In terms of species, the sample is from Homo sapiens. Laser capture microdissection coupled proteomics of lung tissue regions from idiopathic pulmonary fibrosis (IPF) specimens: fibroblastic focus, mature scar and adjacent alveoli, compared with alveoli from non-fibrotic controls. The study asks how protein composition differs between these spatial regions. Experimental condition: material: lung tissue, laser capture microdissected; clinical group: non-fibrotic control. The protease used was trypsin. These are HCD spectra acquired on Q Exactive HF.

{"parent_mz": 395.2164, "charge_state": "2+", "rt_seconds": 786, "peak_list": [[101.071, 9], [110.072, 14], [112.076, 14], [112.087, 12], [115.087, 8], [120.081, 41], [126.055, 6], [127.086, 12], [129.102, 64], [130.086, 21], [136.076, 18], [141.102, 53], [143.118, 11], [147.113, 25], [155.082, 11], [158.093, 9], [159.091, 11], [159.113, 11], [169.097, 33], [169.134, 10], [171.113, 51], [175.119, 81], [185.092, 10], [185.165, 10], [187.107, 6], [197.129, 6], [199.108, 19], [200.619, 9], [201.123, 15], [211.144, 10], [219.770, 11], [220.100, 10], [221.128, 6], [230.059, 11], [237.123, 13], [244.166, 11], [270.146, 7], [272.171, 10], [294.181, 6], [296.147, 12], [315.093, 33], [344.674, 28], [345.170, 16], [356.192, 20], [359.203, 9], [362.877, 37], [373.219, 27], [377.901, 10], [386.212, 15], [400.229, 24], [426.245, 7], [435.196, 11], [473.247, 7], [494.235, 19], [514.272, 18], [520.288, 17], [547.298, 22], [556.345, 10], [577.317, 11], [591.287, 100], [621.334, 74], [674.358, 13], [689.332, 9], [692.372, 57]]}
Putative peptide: PATFPTR
Est. probability: 99%
Modified residues: none | Formula: C36H56N10O10 | Calculated mass: 788.4181 Da | Residues whose order the peaks leave open: P5-T6
Fragment assignments: y1 175.119, y3 373.219, y4 520.288, y5 621.334, y6 692.372, b2 169.097, b3 270.146, y1-NH3 158.093, y3-NH3 356.192, y6-H2O 674.358, a2 141.102, precursor-H2O 2+ 386.212, R-NH3 immonium 112.087, F immonium 120.081